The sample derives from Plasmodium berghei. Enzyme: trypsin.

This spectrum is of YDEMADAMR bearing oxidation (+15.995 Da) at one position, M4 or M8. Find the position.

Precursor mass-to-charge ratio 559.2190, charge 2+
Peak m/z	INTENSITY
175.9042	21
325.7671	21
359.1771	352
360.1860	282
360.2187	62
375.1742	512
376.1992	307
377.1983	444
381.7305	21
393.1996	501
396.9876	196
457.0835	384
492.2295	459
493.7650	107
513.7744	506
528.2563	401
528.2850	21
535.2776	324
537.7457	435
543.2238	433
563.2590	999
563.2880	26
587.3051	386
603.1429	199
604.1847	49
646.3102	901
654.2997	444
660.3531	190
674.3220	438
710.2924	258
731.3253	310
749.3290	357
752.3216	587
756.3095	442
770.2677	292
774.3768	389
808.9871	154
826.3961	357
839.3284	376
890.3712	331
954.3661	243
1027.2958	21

For y3+ at 377.1983, y4+ at 492.2295 and y5+ at 563.2590, M4 gives a match and placement on M8 gives none. The site is M4, that is, YDEM(ox)ADAMR.

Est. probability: 0.99
Peaks accounted for:
377.20,y3+ +AMR
492.23,y4+ +D
563.26,y5+ +A
710.29,y6+ +M(ox)
839.33,y7+ +E
954.37,y8+ +D
890.37,y8-CH4SO+